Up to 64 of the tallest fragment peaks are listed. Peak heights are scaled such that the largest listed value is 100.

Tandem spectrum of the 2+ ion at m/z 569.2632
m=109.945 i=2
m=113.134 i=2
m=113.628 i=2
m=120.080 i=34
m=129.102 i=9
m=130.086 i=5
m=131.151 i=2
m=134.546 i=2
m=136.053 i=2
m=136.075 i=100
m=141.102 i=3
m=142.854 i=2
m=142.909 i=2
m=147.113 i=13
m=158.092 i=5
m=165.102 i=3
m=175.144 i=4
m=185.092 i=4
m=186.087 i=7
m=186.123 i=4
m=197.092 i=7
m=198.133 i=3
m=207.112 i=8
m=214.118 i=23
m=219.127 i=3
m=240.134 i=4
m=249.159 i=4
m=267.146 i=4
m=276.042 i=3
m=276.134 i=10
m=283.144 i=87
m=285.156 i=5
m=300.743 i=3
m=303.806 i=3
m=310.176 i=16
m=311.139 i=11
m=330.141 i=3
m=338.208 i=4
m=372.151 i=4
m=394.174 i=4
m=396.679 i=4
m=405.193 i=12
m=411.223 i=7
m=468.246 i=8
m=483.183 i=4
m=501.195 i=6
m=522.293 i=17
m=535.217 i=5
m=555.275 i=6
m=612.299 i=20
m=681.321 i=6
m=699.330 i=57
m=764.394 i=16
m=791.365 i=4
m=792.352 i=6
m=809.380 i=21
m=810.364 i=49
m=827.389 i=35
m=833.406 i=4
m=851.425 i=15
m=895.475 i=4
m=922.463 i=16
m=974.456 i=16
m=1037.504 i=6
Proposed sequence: YFQSGSGTYK
Estimated confidence: 99%
Alternatives: nothing close
Mods: none
Calculated monoisotopic mass: 1136.5138 Da
Explained intensity: 69%
Backbone bonds with an ion: 9 of 9
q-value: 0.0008
Organism: Flavobacterium johnsoniae
Cleavage: one end was not made by the enzyme
Order taken from the database: none
What each peak is:
  147.113 y1
  310.176 y2
  411.223 y3
  468.246 y4
  555.275 y5
  612.299 y6
  699.330 y7
  827.389 y8
  974.456 y9
  311.139 b2
  129.102 y1-H2O
  130.086 y1-NH3
  681.321 y7-H2O
  809.380 y8-H2O
  810.364 y8-NH3
  405.193 y8-H2O++
  283.144 a2
  276.134 internal-FQ
  120.080 imm F
  136.075 imm Y

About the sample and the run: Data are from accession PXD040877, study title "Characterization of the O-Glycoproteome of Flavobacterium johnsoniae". The biological material was derived from Flavobacterium johnsoniae UW101. The study characterises the O-glycoproteome of the gliding Bacteroidota bacterium Flavobacterium johnsoniae, identifying glycosylation sites and the major glycan structure. Cells were fractionated into membrane (cell envelope), soluble and culture fluid fractions. Each fraction was separated by SDS-PAGE into 12 bands and analysed. Enzyme: trypsin. The instrument was Orbitrap Fusion Lumos.